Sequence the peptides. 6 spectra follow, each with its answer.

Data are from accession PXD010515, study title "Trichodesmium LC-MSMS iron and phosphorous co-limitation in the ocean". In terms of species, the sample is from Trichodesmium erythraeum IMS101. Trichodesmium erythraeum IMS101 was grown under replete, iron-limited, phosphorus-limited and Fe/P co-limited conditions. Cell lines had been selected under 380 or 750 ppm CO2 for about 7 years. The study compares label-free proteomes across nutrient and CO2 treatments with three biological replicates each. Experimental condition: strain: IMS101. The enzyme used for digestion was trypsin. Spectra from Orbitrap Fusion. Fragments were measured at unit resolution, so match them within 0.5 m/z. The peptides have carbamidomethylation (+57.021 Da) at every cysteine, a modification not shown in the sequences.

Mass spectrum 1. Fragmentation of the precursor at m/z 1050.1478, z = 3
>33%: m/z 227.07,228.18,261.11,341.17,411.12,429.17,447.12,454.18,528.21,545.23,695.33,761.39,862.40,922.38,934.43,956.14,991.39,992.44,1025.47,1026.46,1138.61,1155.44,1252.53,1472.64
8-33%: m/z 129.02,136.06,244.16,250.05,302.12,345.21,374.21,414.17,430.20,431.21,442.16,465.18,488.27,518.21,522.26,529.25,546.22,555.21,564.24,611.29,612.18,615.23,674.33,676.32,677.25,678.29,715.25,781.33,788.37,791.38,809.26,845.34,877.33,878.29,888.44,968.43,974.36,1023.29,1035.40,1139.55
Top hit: VGVPEPGFYTEIFNSDAGNYGGSNMGNLGGK
Probability: 90%
Other possibilities: n/a
Peak annotations: {"129.02": "a(2) or y(1)-H2O", "136.06": "imm Y", "261.11": "y(3)", "374.21": "y(4)", "488.27": "y(5)", "545.23": "y(6)", "676.32": "y(7)", "877.33": "y(9)", "934.43": "y(10)", "974.36": "y(11)-NH3", "991.39": "y(11)", "992.44": "y(11) isotope"}

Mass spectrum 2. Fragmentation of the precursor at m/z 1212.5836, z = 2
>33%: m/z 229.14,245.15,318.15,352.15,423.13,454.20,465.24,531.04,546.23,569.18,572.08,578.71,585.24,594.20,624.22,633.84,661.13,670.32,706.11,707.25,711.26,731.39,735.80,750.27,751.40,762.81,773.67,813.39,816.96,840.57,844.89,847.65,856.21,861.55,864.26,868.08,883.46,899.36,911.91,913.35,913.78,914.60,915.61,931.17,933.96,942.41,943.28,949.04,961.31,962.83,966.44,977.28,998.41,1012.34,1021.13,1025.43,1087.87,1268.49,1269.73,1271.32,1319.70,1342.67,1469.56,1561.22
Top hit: ILM(ox)NRPVASNGVNSEDLM(ox)GFLD
Probability: 90%
Other possibilities: n/a
Peak annotations: {"711.26": "y(6)", "840.57": "b(7)", "998.41": "b(9)", "1268.49": "b(12)", "1469.56": "b(14)"}

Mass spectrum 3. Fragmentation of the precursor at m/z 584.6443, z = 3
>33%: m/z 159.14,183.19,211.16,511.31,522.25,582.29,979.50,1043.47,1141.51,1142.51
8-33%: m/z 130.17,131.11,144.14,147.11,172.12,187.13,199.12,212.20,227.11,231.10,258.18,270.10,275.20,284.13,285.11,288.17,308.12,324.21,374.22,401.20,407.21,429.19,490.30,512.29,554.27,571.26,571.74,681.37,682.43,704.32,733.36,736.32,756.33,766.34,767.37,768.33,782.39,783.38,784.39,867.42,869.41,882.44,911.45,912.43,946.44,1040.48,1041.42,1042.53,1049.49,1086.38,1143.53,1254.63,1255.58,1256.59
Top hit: TGEPLLTEETVAHVQK
Probability: 99%
Other possibilities: n/a
Peak annotations: {"131.11": "a(2)", "147.11": "y(1)", "159.14": "b(2)", "270.10": "b(3)-H2O", "275.20": "y(2)", "288.17": "b(3)", "374.22": "y(3)", "511.31": "y(4)", "571.74": "y(10)++", "582.29": "y(5)", "681.37": "y(6)", "682.43": "y(6) isotope", "733.36": "y(13)++", "782.39": "y(7)", "911.45": "y(8)", "1040.48": "y(9)", "1041.42": "y(9) isotope", "1141.51": "y(10)", "1142.51": "y(10) isotope", "1254.63": "y(11)"}

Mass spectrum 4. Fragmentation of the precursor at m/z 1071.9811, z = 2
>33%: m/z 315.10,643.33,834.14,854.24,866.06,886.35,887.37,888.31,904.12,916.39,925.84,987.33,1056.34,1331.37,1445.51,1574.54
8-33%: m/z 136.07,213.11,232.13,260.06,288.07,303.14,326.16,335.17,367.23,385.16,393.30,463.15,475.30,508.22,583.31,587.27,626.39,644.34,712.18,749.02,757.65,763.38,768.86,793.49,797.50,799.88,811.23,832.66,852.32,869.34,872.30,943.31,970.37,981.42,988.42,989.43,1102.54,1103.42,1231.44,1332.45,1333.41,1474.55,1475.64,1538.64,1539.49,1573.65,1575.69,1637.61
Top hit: YTQIVNEEWGTDM(ox)AWAGR
Probability: 90%
Other possibilities: n/a
Peak annotations: {"232.13": "y(2)", "303.14": "y(3)", "393.30": "b(3)", "587.27": "b(5)-H2O", "1538.64": "y(13)", "1539.49": "y(13) isotope", "1637.61": "y(14)"}

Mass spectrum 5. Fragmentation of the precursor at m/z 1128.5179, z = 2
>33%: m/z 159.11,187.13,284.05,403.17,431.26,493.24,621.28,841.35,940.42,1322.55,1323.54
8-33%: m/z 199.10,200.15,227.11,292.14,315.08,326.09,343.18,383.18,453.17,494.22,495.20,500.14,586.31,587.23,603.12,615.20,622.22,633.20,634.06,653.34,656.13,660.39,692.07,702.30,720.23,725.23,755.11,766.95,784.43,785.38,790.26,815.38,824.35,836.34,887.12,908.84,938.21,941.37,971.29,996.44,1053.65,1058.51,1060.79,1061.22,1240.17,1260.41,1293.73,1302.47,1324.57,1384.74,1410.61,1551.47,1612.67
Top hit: TIPEGFSDSPGDIVGYQCWK
Probability: 90%
Other possibilities: n/a
Peak annotations: {"159.11": "imm W", "187.13": "a(2)", "284.05": "a(3)", "315.08": "y(2)-H2O", "493.24": "y(3)", "621.28": "y(4)", "784.43": "y(5)", "824.35": "y(6)-NH3", "841.35": "y(6)", "908.84": "y(16)++", "940.42": "y(7)", "941.37": "y(7) isotope", "1053.65": "y(8)", "1322.55": "y(11)", "1323.54": "y(11) isotope"}

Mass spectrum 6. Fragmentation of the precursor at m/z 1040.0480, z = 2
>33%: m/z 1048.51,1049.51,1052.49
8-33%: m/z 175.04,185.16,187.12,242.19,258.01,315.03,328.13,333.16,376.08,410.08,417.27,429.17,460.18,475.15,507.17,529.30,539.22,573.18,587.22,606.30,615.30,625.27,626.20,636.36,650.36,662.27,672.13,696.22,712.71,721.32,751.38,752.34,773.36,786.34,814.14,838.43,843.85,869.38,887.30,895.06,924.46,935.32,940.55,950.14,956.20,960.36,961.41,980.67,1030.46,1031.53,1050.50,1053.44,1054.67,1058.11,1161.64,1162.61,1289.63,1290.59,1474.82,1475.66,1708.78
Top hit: IQESFGQQLPLSTLFTNR
Probability: 99%
Other possibilities: n/a
Peak annotations: {"175.04": "y(1)", "242.19": "b(2)", "587.22": "b(5)-H2O", "650.36": "y(5)", "662.27": "b(6)", "751.38": "y(6)", "773.36": "b(7)-NH3", "838.43": "y(7)", "1030.46": "y(9)-H2O", "1048.51": "y(9)", "1049.51": "y(9) isotope", "1161.64": "y(10)", "1289.63": "y(11)", "1290.59": "y(11) isotope", "1474.82": "y(13)", "1475.66": "y(13) isotope", "1708.78": "y(15)"}